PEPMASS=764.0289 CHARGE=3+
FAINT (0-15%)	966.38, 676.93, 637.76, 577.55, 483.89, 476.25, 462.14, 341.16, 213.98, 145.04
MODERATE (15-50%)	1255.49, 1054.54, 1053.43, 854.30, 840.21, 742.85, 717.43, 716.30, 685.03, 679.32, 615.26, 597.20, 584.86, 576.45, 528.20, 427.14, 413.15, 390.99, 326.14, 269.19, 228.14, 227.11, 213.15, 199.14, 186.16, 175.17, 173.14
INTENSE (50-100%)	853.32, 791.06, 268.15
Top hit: ATLLNVPDLSDSIHS(+79.97)ANASER
Confidence: 0.98
Could also be: none found
Modified residues: phosphorylation on S15
Explained intensity: 54%
Organism: Mus musculus
Peaks accounted for: 145.04 (a2), 173.14 (b2), 175.17 (y1), 268.15 (b3-H2O), 390.99 (y3), 462.14 (y4), 476.25 (y8++), 483.89 (y9-H3PO4++ or y13-H2O+++), 528.20 (y14+++), 576.45 (y5 or y10++), 584.86 (y11-H3PO4++), 685.03 (y13-H3PO4++), 716.30 (y7-H3PO4), 791.06 (y15-H3PO4++ or y14++), 840.21 (y15++), 853.32 (y8-H3PO4), 854.30 (y8-H3PO4 M+1), 966.38 (y9-H3PO4)

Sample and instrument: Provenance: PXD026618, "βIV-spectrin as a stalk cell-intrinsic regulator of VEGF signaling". Species sampled: Mus musculus. Experimental condition: material: endothelial cells; extract: phosphopeptide enrichment, Fe-NTA. Measurements were performed with Orbitrap Fusion Lumos as the instrument. Fragment tolerance: 0.5 m/z.